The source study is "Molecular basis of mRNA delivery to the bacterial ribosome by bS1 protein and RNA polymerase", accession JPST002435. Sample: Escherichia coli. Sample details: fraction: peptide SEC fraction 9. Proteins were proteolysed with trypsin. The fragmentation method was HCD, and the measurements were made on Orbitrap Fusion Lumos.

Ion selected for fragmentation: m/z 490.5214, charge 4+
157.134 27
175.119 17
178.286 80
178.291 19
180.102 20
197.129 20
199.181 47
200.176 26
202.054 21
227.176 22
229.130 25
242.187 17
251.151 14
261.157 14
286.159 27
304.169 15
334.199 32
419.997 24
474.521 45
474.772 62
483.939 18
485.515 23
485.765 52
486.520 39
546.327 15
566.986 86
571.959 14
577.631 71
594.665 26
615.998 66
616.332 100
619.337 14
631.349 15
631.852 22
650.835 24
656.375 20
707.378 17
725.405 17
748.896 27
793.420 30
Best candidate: LM[Oxidation]HIHENRPGVLTALNK
Chance of being right: 90%
Modifications: oxidation on M2
Chemical formula: C85H143N27O24S
Mass error: +2.3 ppm
Share of listed intensity explained: 34%
Bond coverage: 6 of 16
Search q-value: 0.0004
Source protein: D-3-phosphoglycerate dehydrogenase (serA, P0A9T2)
Protein positions: 340-356
Precursor neutral mass: 1958.056 Da
Ions assigned: 616.332 [y(16)+++ iso1], 615.998 [y(16)+++], 474.772 [precursor-CH4SO++++ iso1], 474.521 [precursor-CH4SO++++], 793.420 [b(14)++], 748.896 [b(13)-H2O++], 650.835 [b(11)++], 656.375 [y(12)++], 197.129 [b(2)-CH4SO+], 707.378 [b(12)++], 546.327 [y(5)+], 261.157 [y(2)+]